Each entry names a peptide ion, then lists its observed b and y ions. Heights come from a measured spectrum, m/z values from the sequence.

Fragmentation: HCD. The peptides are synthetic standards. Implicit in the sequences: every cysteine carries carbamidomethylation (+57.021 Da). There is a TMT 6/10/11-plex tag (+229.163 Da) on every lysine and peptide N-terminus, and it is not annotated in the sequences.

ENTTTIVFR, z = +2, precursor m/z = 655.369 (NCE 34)
175.119 999 y1
322.187 120 y2
359.213 340 b1
421.256 70 y3
473.256 110 b2
534.340 40 y4
574.303 70 b3
635.388 40 y5
675.351 80 b4
736.435 40 y6
776.399 280 b5
837.483 40 y7
889.483 210 b6
951.526 110 y8
988.551 140 b7
1135.620 50 b8

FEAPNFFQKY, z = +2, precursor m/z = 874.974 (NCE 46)
377.239 450 b1
506.281 999 b2
539.339 160 y2
577.318 380 b3
667.398 70 y3
674.371 40 b4
788.414 160 b5
814.466 60 y4
935.482 50 b6
961.534 30 y5
1082.551 20 b7
1172.630 20 y7

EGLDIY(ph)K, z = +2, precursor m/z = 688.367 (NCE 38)
359.213 450 b1
376.276 360 y1
416.234 290 b2
529.318 250 b3
619.305 240 y2
644.345 999 b4
732.389 470 y3
757.429 180 b5
847.416 180 y4
960.500 50 y5
1000.459 80 b6
1017.522 190 y6

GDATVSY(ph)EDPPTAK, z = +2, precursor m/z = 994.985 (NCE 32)
287.192 20 b1
376.276 90 y1
402.219 140 b2
447.313 50 y2
473.256 50 b3
548.361 30 y3
574.303 80 b4
645.413 60 y4
673.372 90 b5
742.466 999 y5
760.404 30 b6
857.493 20 y6
1003.434 10 b7
1132.476 20 b8
1247.503 390 b9
1316.597 20 y9

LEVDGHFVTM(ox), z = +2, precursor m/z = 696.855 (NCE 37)
166.053 80 y1
267.101 140 y2
343.254 40 b1
440.740 609 b6(2+)
472.297 110 b2
514.274 130 b7(2+)
563.808 20 b8(2+)
571.365 60 b3
686.392 310 b4
743.414 999 b5
880.473 240 b6
1027.541 50 b7
1126.609 10 b8

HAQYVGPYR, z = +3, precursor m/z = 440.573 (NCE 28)
175.119 80 y1
184.118 20 b1(2+)
218.121 60 y3(2+)
219.637 20 b2(2+)
246.632 40 y4(2+)
283.666 729 b3(2+)
296.166 30 y5(2+)
338.182 30 y2
365.198 490 b4(2+)
367.229 180 b1
377.698 10 y6(2+)
414.732 50 b5(2+)
435.235 310 y3
438.266 230 b2
443.243 40 b6(2+)
491.769 10 b7(2+)
492.257 999 y4
566.325 400 b3
573.301 20 b8(2+)
591.325 410 y5
729.388 180 b4
754.388 250 y6
828.457 20 b5

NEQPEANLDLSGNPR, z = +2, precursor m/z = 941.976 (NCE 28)
175.119 30 y1
272.172 192 y2
344.213 242 b1
386.215 30 y3
443.236 61 y4
473.256 596 b2
530.268 91 y5
601.314 999 b3
641.823 20 y12(2+)
643.352 928 y6
758.379 71 y7
827.410 182 b5
871.463 50 y8
898.447 91 b6
985.506 61 y9
1056.543 111 y10
1125.574 40 b8
1185.586 10 y11
1240.601 262 b9
1282.639 333 y12
1353.685 20 b10
1410.697 71 y13
1539.740 20 y14

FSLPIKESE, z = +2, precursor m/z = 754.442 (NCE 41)
377.239 420 b1
464.271 999 b2
572.878 60 b6(2+)
577.355 579 b3
637.400 50 b7(2+)
674.407 100 b4
721.393 370 y4
787.492 170 b5
834.477 90 y5
931.530 899 y6
1044.614 110 y7
1131.646 150 y8

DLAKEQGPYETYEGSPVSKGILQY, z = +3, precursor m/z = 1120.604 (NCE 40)
182.081 70 y1
310.140 80 y2
345.197 999 b1
423.224 20 y3
443.792 210 b4(2+)
458.281 410 b2
508.313 500 b5(2+)
529.318 320 b3
572.342 669 b6(2+)
600.853 659 b7(2+)
649.379 220 b8(2+)
730.911 410 b9(2+)
795.432 659 b10(2+)
845.956 240 b11(2+)
886.576 180 b4
950.587 110 y6
992.009 160 b13(2+)
1015.619 210 b5
1020.520 90 b14(2+)
1037.619 200 y7
1064.036 50 b15(2+)
1136.688 30 y8
1143.677 180 b6
1200.699 120 b7
1233.740 170 y9
1377.794 70 y11
1460.815 20 b9
1506.837 30 y12
1589.858 40 b10
1669.900 20 y13